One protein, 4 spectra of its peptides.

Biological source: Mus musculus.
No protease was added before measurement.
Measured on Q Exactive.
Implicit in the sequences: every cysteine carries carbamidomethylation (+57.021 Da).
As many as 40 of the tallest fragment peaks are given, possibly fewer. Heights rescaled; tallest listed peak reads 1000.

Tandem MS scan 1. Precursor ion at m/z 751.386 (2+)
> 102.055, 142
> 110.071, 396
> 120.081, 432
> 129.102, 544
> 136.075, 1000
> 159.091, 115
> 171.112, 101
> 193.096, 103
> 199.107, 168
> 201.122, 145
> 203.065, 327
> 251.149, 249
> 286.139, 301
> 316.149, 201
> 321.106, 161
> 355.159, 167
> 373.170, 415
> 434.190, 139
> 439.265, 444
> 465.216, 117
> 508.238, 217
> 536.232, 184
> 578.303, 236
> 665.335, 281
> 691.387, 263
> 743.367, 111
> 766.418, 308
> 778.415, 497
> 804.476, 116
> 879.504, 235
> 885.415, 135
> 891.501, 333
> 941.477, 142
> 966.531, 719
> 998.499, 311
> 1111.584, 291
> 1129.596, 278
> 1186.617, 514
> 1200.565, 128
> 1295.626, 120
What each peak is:
439.265	y4
766.418	y7 +NNV
879.504	y8 +L
966.531	y9 +S
1129.596	y10 +Y
1186.617	y11 +G
203.065	b2 +SD
316.149	b3 +L
373.170	b4 +G
536.232	b5 +Y
1200.565	b11
171.112	y2-H2O
1111.584	y10-H2O
355.159	b4-H2O
1295.626	b12-H2O
508.238	a5
201.122	int SL
251.149	int HL
286.139	int DLG
465.216	int NNVH
110.071	imm H
136.075	imm Y
Call: SDLGYSLNNVHLIG
Est. probability: 0.99

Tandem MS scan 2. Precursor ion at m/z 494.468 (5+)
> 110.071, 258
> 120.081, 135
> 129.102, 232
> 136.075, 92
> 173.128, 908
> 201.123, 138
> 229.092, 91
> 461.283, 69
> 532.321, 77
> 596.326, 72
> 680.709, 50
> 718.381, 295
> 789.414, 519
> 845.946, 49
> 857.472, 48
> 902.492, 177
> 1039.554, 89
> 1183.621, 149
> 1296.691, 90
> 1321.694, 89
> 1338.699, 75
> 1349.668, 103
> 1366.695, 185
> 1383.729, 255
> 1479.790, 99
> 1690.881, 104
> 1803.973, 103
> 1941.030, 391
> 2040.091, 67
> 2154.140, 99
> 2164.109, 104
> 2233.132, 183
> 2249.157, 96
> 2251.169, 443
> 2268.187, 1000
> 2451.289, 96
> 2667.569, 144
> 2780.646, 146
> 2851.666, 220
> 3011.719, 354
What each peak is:
461.283	y4
532.321	y5 +A
718.381	y7 +GE
789.414	y8 +A
902.492	y9 +I
1039.554	y10 +H
1183.621	y12 +GS
1296.691	y13 +L
1383.729	y14 +S
1690.881	y17 +IGH
845.946	y17++
1803.973	y18 +L
1941.030	y19 +H
2040.091	y20 +V
680.709	y20+++
2154.140	y21 +N
2268.187	y22 +N
201.123	b2 +SL
1366.695	y14-NH3
2251.169	y22-NH3
173.128	a2
229.092	int NN
110.071	imm H
Call: SLNNVHLIGHSLGSHIAGEAGKRT
Est. probability: 0.99

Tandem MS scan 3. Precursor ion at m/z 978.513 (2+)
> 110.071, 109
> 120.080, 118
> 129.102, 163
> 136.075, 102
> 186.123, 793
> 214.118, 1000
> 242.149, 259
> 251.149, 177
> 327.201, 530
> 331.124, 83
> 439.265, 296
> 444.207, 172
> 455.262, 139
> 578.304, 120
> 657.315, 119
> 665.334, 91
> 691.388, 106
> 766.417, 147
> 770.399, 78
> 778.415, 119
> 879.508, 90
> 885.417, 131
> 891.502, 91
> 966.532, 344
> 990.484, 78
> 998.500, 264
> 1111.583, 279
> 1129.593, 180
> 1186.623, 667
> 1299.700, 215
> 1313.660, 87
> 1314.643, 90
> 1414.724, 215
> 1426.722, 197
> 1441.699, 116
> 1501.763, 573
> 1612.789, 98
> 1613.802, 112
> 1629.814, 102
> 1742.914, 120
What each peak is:
439.265	y4
766.417	y7 +NNV
879.508	y8 +L
966.532	y9 +S
1129.593	y10 +Y
1186.623	y11 +G
1299.700	y12 +L
1414.724	y13 +D
1501.763	y14 +S
1629.814	y15 +Q
1742.914	y16 +L
214.118	b2 +NV
327.201	b3 +L
455.262	b4 +Q
657.315	b6 +SD
770.399	b7 +L
990.484	b9 +GY
1111.583	y10-H2O
1612.789	y15-NH3
186.123	a2
242.149	int LQ
251.149	int HL
331.124	int QSD
444.207	int LQSD
110.071	imm H
136.075	imm Y
1613.802	y15-NH3 isotope
Call: NVLQSDLGYSLNNVHLIG
Est. probability: 0.99

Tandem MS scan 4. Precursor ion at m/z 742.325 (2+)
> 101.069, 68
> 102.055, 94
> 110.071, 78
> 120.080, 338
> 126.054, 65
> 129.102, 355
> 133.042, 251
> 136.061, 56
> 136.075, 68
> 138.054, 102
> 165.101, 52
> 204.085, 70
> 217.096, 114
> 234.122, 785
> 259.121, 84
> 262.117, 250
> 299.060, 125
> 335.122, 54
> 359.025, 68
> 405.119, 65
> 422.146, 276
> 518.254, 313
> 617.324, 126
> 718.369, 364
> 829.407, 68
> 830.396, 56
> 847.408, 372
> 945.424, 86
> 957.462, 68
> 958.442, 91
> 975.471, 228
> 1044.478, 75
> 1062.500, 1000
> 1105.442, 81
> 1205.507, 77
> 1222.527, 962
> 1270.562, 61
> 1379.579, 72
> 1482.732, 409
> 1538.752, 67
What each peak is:
518.254	y4
617.324	y5 +V
718.369	y6 +T
847.408	y7 +E
975.471	y8 +Q
1062.500	y9 +S
1222.527	y10 +C
262.117	b2 +NF
422.146	b3 +C
829.407	y7-H2O
830.396	y7-NH3
957.462	y8-H2O
958.442	y8-NH3
1044.478	y9-H2O
1205.507	y10-NH3
405.119	b3-NH3
234.122	a2
101.069	imm Q
102.055	imm E
120.080	imm F
133.042	imm C(cam)
Call: NFCSQETVREDV
Est. probability: 0.99

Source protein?
Pancreatic triacylglycerol lipase (Pnlip, Q6P8U6).

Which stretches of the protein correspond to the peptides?
NVLQSDLGYSLNNVHLIG (150-167), SDLGYSLNNVHLIG (154-167), SLNNVHLIGHSLGSHIAGEAGKRT (159-182), NFCSQETVREDV (447-458).

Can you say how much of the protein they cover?
Of the 465 residues in the protein, the peptides cover 45, or 10%.